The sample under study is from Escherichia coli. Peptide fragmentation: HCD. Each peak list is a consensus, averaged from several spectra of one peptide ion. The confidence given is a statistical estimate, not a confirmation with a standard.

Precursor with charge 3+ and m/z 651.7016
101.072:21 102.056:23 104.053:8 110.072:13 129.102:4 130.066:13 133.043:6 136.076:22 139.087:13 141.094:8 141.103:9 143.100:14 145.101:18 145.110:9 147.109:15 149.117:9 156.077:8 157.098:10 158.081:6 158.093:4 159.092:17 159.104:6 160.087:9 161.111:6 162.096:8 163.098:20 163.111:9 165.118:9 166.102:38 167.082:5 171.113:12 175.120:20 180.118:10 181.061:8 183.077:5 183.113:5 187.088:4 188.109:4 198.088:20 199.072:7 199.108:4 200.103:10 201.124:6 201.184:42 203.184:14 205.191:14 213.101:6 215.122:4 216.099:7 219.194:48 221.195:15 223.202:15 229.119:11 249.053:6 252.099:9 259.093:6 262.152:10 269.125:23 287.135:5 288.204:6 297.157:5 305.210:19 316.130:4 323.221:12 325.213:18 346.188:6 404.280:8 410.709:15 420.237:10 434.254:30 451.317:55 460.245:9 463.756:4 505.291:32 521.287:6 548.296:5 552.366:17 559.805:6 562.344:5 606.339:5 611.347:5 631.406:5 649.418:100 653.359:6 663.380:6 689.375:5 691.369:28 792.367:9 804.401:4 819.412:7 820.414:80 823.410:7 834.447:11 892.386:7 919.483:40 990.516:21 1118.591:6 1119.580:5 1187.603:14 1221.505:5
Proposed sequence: [iTRAQ8plex]-EAWEVAQSVPTK[iTRAQ8plex]
Conf.: confident
Modified residues: an iTRAQ 8-plex tag on the N-terminus and an iTRAQ 8-plex tag on K12; Formula: C74[13C]14H141N21[15N]2O26; Share of listed intensity explained: 41%; Bond coverage: 10 of 11; From protein: Multifunctional CCA protein (cca, P06961); Species: Escherichia coli; Order taken from the database: S8-V9
Assigned peaks: 101.072 = imm. Q, 102.056 = imm. E, 159.092 = imm. W, 269.125 = AQS-H2O internal, 287.135 = AQS internal, 305.210 = whole tag, 325.213 = y3++, 434.254 = b1, 451.317 = y1, 505.291 = b2, 552.366 = y2, 631.406 = y3-H2O, 649.418 = y3, 663.380 = a3, 691.369 = b3, 820.414 = b4, 919.483 = b5, 990.516 = b6, 1118.591 = b7, 1119.580 = b7 13C, 1187.603 = b8-H2O